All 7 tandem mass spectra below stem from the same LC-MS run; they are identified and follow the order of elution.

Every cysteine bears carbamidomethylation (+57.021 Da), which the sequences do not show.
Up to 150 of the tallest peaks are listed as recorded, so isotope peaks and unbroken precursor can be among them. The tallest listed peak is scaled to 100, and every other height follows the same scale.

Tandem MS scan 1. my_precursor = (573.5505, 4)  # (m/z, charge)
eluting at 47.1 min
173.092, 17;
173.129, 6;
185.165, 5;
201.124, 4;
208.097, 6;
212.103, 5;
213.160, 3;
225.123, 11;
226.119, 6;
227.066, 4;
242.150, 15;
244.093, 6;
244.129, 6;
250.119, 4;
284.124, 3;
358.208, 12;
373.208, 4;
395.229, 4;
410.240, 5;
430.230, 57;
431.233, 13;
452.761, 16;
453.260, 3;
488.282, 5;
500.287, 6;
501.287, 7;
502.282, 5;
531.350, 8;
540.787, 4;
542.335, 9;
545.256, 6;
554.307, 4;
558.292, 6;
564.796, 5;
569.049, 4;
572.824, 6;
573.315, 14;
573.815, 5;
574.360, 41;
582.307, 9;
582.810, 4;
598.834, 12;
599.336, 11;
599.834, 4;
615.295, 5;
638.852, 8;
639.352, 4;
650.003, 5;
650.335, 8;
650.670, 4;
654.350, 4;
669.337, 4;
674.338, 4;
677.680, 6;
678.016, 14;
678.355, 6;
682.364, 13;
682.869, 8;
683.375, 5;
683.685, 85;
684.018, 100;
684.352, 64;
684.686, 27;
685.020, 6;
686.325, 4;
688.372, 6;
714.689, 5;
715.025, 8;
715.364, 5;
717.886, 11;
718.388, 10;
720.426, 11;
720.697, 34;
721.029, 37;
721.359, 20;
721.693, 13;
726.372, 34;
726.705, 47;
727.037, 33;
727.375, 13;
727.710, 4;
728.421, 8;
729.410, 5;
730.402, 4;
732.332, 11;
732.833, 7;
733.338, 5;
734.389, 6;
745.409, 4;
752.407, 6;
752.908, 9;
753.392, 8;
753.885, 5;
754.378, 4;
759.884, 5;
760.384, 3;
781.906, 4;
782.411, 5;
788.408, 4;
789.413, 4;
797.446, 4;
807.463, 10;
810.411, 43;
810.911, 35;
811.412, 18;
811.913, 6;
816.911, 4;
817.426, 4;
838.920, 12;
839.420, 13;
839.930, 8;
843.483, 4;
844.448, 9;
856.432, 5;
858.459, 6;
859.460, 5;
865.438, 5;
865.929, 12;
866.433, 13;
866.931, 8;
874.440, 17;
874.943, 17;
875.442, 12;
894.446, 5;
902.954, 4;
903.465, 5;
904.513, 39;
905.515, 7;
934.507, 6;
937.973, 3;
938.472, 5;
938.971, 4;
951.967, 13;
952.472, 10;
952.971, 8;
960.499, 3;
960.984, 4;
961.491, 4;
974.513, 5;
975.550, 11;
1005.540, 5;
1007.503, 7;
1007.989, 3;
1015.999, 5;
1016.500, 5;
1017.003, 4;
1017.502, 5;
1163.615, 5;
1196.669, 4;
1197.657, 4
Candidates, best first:
1) LQTNRDGAASLSYRVLDGPEK at M+1 (prob. 90%)
Mods: none
Theoretical neutral mass: 2289.1713 Da
Intensity explained: 40%
Backbone bonds with an ion: 12 of 20
Observed mass: 2290.173 Da (M+1 peak)
Explained peaks: y3 at 373.208, y4 at 430.230, y5 at 545.256, y10 at 1163.615, y10^2+ at 582.307, y11^2+ at 638.852, y12^2+ at 682.364, y13^2+ at 717.886, y14^2+ at 753.392, y15^2+ at 781.906, y18^2+ at 974.513, y18^3+ at 650.003, y19^3+ at 683.685, y20^3+ at 726.372, b2 at 242.150, b8 at 856.432, b2-NH3 at 225.123, p-NH3^4+ at 569.049, DGA internal at 244.093, GPE internal at 284.124, y4 iso1 at 431.233, y10^2+ iso1 at 582.810, y11^2+ iso1 at 639.352, y18^3+ iso1 at 650.335, y18^3+ iso2 at 650.670, y12^2+ iso1 at 682.869, y12^2+ iso2 at 683.375, y19^3+ iso1 at 684.018, y19^3+ iso2 at 684.352, y19^3+ iso3 at 684.686, y13^2+ iso1 at 718.388, y20^3+ iso1 at 726.705, y20^3+ iso2 at 727.037, y20^3+ iso3 at 727.375, y15^2+ iso1 at 782.411

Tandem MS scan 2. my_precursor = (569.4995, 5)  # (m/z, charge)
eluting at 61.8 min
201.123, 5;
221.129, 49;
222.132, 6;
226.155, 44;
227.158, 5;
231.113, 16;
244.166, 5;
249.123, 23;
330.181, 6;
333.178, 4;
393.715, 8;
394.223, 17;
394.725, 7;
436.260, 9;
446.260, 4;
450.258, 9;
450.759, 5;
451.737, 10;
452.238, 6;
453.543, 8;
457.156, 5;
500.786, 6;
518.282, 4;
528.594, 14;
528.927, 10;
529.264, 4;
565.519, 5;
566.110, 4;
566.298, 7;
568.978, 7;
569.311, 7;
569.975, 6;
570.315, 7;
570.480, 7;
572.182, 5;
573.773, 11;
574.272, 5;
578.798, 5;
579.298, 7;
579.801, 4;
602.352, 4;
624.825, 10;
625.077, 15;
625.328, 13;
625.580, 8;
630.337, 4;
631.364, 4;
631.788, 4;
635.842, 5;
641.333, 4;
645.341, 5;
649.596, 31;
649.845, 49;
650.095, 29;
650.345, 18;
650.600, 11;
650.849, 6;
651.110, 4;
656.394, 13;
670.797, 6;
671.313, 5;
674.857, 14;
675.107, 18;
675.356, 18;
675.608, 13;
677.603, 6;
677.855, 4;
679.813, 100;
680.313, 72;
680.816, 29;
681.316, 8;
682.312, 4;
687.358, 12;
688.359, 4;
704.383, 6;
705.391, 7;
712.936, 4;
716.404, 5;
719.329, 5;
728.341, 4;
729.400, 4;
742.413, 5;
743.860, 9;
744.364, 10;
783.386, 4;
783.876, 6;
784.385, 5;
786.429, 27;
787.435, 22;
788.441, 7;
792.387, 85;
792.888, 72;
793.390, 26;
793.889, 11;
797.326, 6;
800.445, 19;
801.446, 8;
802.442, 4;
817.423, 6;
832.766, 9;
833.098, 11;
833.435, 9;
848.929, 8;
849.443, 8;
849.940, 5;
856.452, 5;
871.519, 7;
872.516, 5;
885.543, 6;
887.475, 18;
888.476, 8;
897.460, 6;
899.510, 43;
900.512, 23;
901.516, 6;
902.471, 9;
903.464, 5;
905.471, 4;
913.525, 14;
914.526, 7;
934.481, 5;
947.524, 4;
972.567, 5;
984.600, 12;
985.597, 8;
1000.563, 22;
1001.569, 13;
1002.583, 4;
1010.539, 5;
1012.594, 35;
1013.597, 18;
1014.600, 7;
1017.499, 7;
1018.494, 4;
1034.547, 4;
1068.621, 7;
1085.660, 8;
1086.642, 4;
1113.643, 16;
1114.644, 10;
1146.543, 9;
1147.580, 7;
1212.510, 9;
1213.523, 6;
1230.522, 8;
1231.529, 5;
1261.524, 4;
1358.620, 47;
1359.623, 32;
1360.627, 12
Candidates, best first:
1) FTVTRPFQGLIPKPDEDDANRLGEK (prob. 99%)
Mods: none
Theoretical neutral mass: 2842.4614 Da
Intensity explained: 47%
Backbone bonds with an ion: 14 of 24
Observed mass: 2842.461 Da
Explained peaks: y3 at 333.178, y4 at 446.260, y6 at 716.404, y7^2+ at 394.223, y8 at 902.471, y8^2+ at 451.737, y9 at 1017.499, y10 at 1146.543, y10^2+ at 573.773, y12 at 1358.620, y12^2+ at 679.813, y12^3+ at 453.543, y13^2+ at 743.860, y14^2+ at 792.387, y14^3+ at 528.594, y15^2+ at 848.929, y16^2+ at 905.471, y22^3+ at 832.766, b2 at 249.123, b9 at 1034.547, y14-H2O^2+ at 783.386, y14-NH3^2+ at 783.876, b2-H2O at 231.113, b3-H2O at 330.181, a2 at 221.129, TV internal at 201.123, PK internal at 226.155, PDED internal at 457.156, PDEDD internal at 572.182, a2 iso1 at 222.132, PK internal iso1 at 227.158, y7^2+ iso1 at 394.725, y8^2+ iso1 at 452.238, y14^3+ iso1 at 528.927, y14^3+ iso2 at 529.264, y10^2+ iso1 at 574.272, y12^2+ iso1 at 680.313, y12^2+ iso2 at 680.816, y12^2+ iso3 at 681.316, y13^2+ iso1 at 744.364, y14^2+ iso1 at 792.888, y14^2+ iso2 at 793.390, y14^2+ iso3 at 793.889, y22^3+ iso1 at 833.098, y22^3+ iso2 at 833.435, y9 iso1 at 1018.494, y12 iso1 at 1359.623, y12 iso2 at 1360.627

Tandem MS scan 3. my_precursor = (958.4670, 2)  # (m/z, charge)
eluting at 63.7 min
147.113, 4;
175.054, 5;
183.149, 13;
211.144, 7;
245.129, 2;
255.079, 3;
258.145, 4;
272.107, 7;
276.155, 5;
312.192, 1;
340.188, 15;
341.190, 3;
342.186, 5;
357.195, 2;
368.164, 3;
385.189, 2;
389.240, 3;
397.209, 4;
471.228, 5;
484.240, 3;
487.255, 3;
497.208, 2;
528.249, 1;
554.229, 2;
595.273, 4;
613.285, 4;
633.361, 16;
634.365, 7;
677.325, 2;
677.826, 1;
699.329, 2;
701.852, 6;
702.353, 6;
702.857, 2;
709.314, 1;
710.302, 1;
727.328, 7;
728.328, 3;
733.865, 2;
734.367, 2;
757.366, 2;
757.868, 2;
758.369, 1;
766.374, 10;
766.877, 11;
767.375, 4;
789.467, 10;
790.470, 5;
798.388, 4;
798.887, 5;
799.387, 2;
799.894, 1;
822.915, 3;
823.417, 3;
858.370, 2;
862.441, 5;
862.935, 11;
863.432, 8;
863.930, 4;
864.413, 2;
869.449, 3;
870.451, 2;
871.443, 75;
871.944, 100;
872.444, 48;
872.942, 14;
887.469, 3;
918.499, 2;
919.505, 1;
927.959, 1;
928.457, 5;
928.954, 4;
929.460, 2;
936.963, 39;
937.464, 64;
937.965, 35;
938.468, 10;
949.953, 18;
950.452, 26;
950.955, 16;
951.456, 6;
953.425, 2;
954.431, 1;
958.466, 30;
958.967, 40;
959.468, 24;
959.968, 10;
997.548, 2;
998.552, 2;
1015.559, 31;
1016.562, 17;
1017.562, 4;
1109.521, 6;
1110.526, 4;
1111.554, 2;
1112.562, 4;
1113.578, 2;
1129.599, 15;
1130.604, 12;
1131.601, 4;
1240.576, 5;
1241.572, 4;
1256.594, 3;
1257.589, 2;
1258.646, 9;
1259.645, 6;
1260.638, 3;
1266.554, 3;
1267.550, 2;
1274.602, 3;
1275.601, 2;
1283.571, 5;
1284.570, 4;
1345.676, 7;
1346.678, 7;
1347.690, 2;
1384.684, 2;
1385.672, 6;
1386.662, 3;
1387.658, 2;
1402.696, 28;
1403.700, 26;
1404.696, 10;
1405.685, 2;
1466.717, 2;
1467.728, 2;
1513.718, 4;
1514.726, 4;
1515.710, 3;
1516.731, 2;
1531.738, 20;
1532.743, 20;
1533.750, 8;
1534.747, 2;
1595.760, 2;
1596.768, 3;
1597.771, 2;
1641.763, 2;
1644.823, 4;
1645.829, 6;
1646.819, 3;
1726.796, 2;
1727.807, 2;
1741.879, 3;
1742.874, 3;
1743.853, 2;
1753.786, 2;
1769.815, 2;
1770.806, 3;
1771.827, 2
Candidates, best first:
1) (+43.01)-MPIEGSENPERPFLEK (prob. 99%)
Mods: carbamylation on the N-terminus
Theoretical neutral mass: 1914.9146 Da
Intensity explained: 75%
Backbone bonds with an ion: 14 of 15
Observed mass: 1914.919 Da
Explained peaks: y1 at 147.113, y2 at 276.155, y3 at 389.240, y5 at 633.361, y6 at 789.467, y7 at 918.499, y8 at 1015.559, y9 at 1129.599, y10 at 1258.646, y11 at 1345.676, y12 at 1402.696, y12^2+ at 701.852, y13 at 1531.738, y13^2+ at 766.374, y14 at 1644.823, y14^2+ at 822.915, y15 at 1741.879, y15^2+ at 871.443, b1 at 175.054, b2 at 272.107, b3 at 385.189, b11 at 1283.571, b15 at 1769.815, y2-H2O at 258.145, y8-H2O at 997.548, y12-H2O at 1384.684, y12-NH3 at 1385.672, y13-H2O at 1513.718, y13-NH3 at 1514.726, y13-H2O^2+ at 757.366, y15-H2O^2+ at 862.441, y15-NH3^2+ at 862.935, b11-NH3 at 1266.554, a3 at 357.195, p-NH3^2+ at 949.953, p^2+ at 958.466, PI-CO internal at 183.149, PI internal at 211.144, PF internal at 245.129, PIE internal at 340.188, PIEG internal at 397.209, PIEGS internal at 484.240, PFLE internal at 487.255, PIEGSE internal at 613.285, PIE internal iso1 at 341.190, y5 iso1 at 634.365, y12^2+ iso1 at 702.353, y12^2+ iso2 at 702.857, y13-H2O^2+ iso1 at 757.868, y13-H2O^2+ iso2 at 758.369, y13^2+ iso1 at 766.877, y13^2+ iso2 at 767.375, y6 iso1 at 790.470, y14^2+ iso1 at 823.417, y15-NH3^2+ iso1 at 863.432, y15-NH3^2+ iso2 at 863.930, y15^2+ iso1 at 871.944, y15^2+ iso2 at 872.444, y15^2+ iso3 at 872.942, y7 iso1 at 919.505, p-NH3^2+ iso1 at 950.452, p-NH3^2+ iso2 at 950.955, p-NH3^2+ iso3 at 951.456, p^2+ iso1 at 958.967, p^2+ iso2 at 959.468, p^2+ iso3 at 959.968, y8-H2O iso1 at 998.552, y8 iso1 at 1016.562, y8 iso2 at 1017.562, y9 iso1 at 1130.604, y9 iso2 at 1131.601, y10 iso1 at 1259.645, y10 iso2 at 1260.638, b11-NH3 iso1 at 1267.550, b11 iso1 at 1284.570, y11 iso1 at 1346.678, y11 iso2 at 1347.690, y12 iso1 at 1403.700, y12 iso2 at 1404.696, y13 iso1 at 1532.743, y13 iso2 at 1533.750, y13 iso3 at 1534.747, y14 iso1 at 1645.829, y14 iso2 at 1646.819, y15 iso1 at 1742.874, b15 iso1 at 1770.806

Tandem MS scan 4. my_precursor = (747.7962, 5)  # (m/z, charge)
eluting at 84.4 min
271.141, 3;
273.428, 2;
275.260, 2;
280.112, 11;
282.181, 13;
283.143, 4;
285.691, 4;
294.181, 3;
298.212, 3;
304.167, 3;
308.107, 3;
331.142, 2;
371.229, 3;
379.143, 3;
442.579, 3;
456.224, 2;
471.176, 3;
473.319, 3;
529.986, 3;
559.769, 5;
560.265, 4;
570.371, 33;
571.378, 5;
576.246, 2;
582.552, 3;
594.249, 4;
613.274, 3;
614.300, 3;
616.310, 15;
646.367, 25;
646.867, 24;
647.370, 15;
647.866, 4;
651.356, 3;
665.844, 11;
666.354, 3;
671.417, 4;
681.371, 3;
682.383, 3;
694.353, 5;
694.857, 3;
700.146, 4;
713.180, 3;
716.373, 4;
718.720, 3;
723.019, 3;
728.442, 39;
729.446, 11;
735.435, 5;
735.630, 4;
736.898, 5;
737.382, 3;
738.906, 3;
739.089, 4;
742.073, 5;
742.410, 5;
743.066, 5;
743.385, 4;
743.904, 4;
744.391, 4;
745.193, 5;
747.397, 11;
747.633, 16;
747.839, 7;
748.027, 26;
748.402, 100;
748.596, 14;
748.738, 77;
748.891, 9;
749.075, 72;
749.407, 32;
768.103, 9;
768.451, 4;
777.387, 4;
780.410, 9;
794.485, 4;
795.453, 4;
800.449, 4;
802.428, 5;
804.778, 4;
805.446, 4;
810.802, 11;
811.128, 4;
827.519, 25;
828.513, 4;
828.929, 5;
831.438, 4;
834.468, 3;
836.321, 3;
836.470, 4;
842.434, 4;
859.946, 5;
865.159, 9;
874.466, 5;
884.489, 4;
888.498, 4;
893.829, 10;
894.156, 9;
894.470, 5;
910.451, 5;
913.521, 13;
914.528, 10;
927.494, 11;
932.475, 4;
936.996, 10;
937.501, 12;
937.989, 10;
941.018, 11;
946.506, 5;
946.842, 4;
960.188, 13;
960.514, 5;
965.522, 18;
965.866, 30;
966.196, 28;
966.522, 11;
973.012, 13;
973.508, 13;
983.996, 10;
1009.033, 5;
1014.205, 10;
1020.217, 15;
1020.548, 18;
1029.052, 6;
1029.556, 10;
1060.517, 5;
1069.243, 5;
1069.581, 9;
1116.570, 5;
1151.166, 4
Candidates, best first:
1) LSVACFYGGTSYQSQINHIRNGIDILVGTPGRIK (prob. 90%)
Mods: only the fixed ones
Theoretical neutral mass: 3733.9362 Da
Intensity explained: 17%
Backbone bonds with an ion: 12 of 33
Observed mass: 3733.945 Da
Explained peaks: y4 at 473.319, y5 at 570.371, y5^2+ at 285.691, y6 at 671.417, y7 at 728.442, y8 at 827.519, y21^2+ at 1151.166, y24^3+ at 893.829, y25^3+ at 927.494, y26^3+ at 946.506, y27^3+ at 965.522, b4 at 371.229, b25^3+ at 932.475, b3-H2O at 282.181, p-NH3^5+ at 744.391, VAC internal at 331.142, ACF internal at 379.143, y5 iso1 at 571.378, y7 iso1 at 729.446, y24^3+ iso1 at 894.156, y26^3+ iso1 at 946.842

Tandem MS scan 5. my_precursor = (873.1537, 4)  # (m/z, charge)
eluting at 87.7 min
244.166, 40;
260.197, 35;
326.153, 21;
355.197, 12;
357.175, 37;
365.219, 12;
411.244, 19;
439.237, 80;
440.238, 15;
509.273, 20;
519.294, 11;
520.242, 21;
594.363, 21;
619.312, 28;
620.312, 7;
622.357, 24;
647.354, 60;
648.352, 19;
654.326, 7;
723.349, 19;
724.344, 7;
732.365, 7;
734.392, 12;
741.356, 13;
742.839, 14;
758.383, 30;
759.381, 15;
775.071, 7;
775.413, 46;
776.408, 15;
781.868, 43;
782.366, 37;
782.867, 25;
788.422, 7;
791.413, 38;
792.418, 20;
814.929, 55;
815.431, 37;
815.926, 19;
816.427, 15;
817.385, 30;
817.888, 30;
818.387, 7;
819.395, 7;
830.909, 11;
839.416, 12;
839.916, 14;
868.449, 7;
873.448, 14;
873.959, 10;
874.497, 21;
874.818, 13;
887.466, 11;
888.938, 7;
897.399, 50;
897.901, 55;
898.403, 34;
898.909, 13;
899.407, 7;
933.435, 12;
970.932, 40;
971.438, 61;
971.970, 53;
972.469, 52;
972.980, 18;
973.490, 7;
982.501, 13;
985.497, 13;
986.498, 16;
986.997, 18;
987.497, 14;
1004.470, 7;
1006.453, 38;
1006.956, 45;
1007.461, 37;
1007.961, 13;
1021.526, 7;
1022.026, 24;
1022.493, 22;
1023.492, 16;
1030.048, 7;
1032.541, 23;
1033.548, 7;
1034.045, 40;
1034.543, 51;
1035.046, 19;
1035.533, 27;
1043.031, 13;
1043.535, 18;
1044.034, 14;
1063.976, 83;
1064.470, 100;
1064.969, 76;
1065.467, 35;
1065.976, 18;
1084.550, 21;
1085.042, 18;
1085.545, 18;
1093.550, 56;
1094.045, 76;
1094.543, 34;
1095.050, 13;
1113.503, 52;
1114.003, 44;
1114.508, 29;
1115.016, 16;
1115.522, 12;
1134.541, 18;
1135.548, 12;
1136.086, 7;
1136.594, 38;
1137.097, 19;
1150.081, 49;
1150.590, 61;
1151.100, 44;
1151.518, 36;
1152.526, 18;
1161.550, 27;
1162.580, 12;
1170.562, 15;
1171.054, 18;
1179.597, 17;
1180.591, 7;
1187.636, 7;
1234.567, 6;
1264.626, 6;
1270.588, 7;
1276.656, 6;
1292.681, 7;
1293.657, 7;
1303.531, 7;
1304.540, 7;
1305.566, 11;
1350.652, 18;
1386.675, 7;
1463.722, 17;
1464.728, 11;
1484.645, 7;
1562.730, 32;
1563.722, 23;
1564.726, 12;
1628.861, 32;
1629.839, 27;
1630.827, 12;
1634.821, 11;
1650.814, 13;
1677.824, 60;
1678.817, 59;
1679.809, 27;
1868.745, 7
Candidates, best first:
1) NIEYVSSSAAELVDAFCAPDTVCRLCGEDLK (prob. 99%)
Mods: only the fixed ones
Theoretical neutral mass: 3488.5898 Da
Intensity explained: 38%
Backbone bonds with an ion: 14 of 30
Observed mass: 3488.586 Da
Explained peaks: y2 at 260.197, y11 at 1350.652, y13 at 1562.730, y13^2+ at 781.868, y14^2+ at 817.385, y15^2+ at 897.399, y16^2+ at 970.932, y17^2+ at 1006.453, y18^2+ at 1063.976, y19^2+ at 1113.503, y21^2+ at 1234.567, b3 at 357.175, b4 at 520.242, b5 at 619.312, b10 at 1022.493, b11 at 1151.518, b12 at 1264.626, y20-NH3^2+ at 1161.550, b9-H2O at 933.435, b10-H2O at 1004.470, b27-H2O^2+ at 1484.645, b5 iso1 at 620.312, y13^2+ iso1 at 782.366, y13^2+ iso2 at 782.867, y14^2+ iso1 at 817.888, y14^2+ iso2 at 818.387, y15^2+ iso1 at 897.901, y15^2+ iso2 at 898.403, y15^2+ iso3 at 898.909, y16^2+ iso1 at 971.438, y17^2+ iso1 at 1006.956, y17^2+ iso2 at 1007.461, y17^2+ iso3 at 1007.961, b10 iso1 at 1023.492, y18^2+ iso1 at 1064.470, y18^2+ iso2 at 1064.969, y18^2+ iso3 at 1065.467, y19^2+ iso1 at 1114.003, y19^2+ iso2 at 1114.508, y19^2+ iso3 at 1115.016, b11 iso1 at 1152.526, y13 iso1 at 1563.722, y13 iso2 at 1564.726

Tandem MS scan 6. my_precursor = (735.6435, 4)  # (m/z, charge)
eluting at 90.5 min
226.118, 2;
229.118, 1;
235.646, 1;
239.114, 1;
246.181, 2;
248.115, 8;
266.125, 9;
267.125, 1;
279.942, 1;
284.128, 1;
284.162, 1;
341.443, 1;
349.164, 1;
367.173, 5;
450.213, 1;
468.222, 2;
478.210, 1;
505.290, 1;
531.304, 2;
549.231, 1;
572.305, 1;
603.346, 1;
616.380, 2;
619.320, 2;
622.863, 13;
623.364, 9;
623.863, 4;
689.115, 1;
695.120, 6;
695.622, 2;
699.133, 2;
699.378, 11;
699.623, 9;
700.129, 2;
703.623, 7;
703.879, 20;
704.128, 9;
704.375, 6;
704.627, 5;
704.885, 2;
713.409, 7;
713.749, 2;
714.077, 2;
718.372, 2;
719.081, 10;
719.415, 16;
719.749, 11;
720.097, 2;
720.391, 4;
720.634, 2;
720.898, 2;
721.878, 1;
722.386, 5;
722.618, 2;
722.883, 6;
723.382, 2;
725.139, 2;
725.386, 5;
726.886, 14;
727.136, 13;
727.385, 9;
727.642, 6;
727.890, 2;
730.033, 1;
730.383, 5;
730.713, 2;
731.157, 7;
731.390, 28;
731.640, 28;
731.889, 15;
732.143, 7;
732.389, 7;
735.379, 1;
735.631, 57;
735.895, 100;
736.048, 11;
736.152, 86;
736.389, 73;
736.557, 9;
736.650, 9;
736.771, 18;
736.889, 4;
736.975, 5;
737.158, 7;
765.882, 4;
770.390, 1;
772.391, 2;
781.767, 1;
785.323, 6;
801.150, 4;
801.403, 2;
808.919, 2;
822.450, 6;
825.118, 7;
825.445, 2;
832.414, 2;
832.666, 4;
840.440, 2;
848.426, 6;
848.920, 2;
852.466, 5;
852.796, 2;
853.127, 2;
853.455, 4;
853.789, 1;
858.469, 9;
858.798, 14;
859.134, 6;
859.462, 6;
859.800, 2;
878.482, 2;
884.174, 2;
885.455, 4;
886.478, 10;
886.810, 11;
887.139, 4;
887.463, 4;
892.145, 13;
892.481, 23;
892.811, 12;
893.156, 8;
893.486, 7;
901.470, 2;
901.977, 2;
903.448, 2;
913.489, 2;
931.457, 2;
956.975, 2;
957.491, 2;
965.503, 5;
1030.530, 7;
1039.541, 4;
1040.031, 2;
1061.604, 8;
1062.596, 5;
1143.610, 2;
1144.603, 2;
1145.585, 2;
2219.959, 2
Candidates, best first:
1) GAHTTMADALWRLRDLMLRDTLNIR (prob. 90%)
Mods: none
Theoretical neutral mass: 2938.5382 Da
Intensity explained: 30%
Backbone bonds with an ion: 7 of 24
Observed mass: 2938.545 Da
Explained peaks: y5 at 616.380, y10^2+ at 622.863, y17^3+ at 719.081, y21^3+ at 858.469, y22^3+ at 892.145, y23^4+ at 703.623, b3 at 266.125, b4 at 367.173, b5 at 468.222, b8 at 785.323, b15^2+ at 848.426, b3-H2O at 248.115, b4-H2O at 349.164, b5-H2O at 450.213, p-NH3^4+ at 731.390, b3 iso1 at 267.125, y10^2+ iso1 at 623.364, y10^2+ iso2 at 623.863, y23^4+ iso1 at 703.879, y23^4+ iso2 at 704.128, y23^4+ iso3 at 704.375, y17^3+ iso1 at 719.415, y17^3+ iso2 at 719.749, p-NH3^4+ iso1 at 731.640, p-NH3^4+ iso2 at 731.889, p-NH3^4+ iso3 at 732.143, b15^2+ iso1 at 848.920, y21^3+ iso1 at 858.798, y21^3+ iso2 at 859.134, y21^3+ iso3 at 859.462, y22^3+ iso1 at 892.481, y22^3+ iso2 at 892.811
Probable second peptide in the scan: FLERAAVENLPTFLVELSR, 3+, precursor 735.41. Ions: y5 at 603.346, b9 at 1030.530, y9 at 1061.604, b10 at 1143.610

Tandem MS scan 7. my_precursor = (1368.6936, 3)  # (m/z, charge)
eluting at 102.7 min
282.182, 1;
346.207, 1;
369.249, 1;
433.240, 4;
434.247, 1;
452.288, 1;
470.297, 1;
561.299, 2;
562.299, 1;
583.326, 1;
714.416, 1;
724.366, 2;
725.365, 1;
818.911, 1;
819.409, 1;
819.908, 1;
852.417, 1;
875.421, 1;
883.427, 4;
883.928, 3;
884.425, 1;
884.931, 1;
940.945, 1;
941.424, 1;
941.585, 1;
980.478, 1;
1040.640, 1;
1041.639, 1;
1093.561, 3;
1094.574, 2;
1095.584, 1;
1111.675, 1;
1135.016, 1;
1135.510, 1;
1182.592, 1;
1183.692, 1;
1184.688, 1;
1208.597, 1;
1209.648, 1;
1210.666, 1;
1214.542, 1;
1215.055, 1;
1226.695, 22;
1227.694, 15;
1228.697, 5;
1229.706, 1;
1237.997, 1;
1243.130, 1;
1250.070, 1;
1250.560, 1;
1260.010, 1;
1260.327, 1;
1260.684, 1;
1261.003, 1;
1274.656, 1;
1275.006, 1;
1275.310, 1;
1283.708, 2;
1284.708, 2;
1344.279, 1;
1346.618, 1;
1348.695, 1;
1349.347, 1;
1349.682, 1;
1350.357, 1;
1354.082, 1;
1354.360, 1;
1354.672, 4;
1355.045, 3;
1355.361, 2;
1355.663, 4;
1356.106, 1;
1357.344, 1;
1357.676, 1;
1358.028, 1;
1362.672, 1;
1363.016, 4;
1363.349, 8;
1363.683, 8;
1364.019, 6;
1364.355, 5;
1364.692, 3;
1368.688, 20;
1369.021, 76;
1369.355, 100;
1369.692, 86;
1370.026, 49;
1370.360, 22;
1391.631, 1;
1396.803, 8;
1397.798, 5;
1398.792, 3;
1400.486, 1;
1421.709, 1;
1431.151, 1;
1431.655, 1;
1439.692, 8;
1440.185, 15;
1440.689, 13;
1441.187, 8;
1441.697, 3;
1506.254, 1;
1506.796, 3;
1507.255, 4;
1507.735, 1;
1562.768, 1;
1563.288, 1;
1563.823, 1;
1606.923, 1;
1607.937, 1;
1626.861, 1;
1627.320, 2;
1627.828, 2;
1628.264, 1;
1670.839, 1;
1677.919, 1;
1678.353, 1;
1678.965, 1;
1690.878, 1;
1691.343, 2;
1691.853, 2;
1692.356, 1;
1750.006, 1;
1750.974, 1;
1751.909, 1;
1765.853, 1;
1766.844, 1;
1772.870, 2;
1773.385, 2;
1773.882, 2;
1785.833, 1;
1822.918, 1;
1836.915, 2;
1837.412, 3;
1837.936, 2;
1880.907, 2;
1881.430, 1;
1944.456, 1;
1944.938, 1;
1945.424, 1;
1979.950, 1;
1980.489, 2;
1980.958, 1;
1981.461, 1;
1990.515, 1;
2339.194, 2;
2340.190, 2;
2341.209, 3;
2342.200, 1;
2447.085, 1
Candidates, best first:
1) (+43.01)-VLLTMIARVADGLPLAASMQEDEQSGRDLQQYQSQAK (prob. 99%)
Mods: carbamylation on the N-terminus
Theoretical neutral mass: 4103.0416 Da
Intensity explained: 74%
Backbone bonds with an ion: 22 of 36
Observed mass: 4103.059 Da
Explained peaks: y3 at 346.207, y4 at 433.240, y5 at 561.299, y6 at 724.366, y7 at 852.417, y8 at 980.478, y9 at 1093.561, y10 at 1208.597, y12 at 1421.709, y14^2+ at 818.911, y15 at 1765.853, y15^2+ at 883.427, y16 at 1880.907, y16^2+ at 940.945, y19^2+ at 1135.016, y26^2+ at 1439.692, b3 at 369.249, b4 at 470.297, b6 at 714.416, b9 at 1040.640, b10 at 1111.675, b11 at 1226.695, b12 at 1283.708, b13 at 1396.803, b15 at 1606.923, b22 at 2339.194, b28^2+ at 1506.254, b29^2+ at 1562.768, b31^2+ at 1690.878, y26-NH3^2+ at 1431.151, b4-H2O at 452.288, b5-H2O at 583.326, b11-NH3 at 1209.648, p-H2O^3+ at 1362.672, p-NH3^3+ at 1363.016, p^3+ at 1368.688, PLA internal at 282.182, y4 iso1 at 434.247, y5 iso1 at 562.299, y6 iso1 at 725.365, y14^2+ iso1 at 819.409, y14^2+ iso2 at 819.908, y15^2+ iso1 at 883.928, y15^2+ iso2 at 884.425, y15^2+ iso3 at 884.931, b9 iso1 at 1041.639, y9 iso1 at 1094.574, y9 iso2 at 1095.584, y19^2+ iso1 at 1135.510, b11 iso1 at 1227.694, b11 iso2 at 1228.697, b11 iso3 at 1229.706, b12 iso1 at 1284.708, p-NH3^3+ iso1 at 1363.349, p-NH3^3+ iso2 at 1363.683, p-NH3^3+ iso3 at 1364.019, p^3+ iso1 at 1369.021, p^3+ iso2 at 1369.355, p^3+ iso3 at 1369.692, b13 iso1 at 1397.798, b13 iso2 at 1398.792, y26-NH3^2+ iso1 at 1431.655, y26^2+ iso1 at 1440.185, y26^2+ iso2 at 1440.689, y26^2+ iso3 at 1441.187, b15 iso1 at 1607.937, y15 iso1 at 1766.844, b22 iso1 at 2340.190, b22 iso2 at 2341.209, b22 iso3 at 2342.200

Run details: Organism of origin: Homo sapiens. Conditions of this sample: strain: U2OS; treatment: hydroxyurea; time: 24 h; extract: His10-SUMO-2 conjugate purification (denaturing). Cleaved with trypsin. Fragmentation | HCD.